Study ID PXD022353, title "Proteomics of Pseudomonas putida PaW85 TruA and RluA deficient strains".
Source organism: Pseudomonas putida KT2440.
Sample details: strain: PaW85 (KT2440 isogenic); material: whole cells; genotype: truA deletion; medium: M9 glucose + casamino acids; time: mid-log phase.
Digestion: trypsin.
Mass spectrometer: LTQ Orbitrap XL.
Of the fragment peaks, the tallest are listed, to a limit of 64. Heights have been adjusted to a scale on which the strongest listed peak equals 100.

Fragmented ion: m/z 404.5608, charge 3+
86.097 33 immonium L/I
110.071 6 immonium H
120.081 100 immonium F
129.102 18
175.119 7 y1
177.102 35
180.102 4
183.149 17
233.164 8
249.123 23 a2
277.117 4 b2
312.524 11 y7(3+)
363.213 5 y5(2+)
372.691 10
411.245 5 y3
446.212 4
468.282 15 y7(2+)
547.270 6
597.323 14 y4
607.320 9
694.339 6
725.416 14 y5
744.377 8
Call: FEPIKWHVR (very strong, 99%)
Molecular formula: C59H86N16O12
Explained intensity: 65%
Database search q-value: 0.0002
Protein match: 3-hydroxyisobutyrate dehydrogenase family protein (PP_1143, Q88NR2)
Position in protein: 233-241
Species: Pseudomonas putida
Observed mass: 1210.661 Da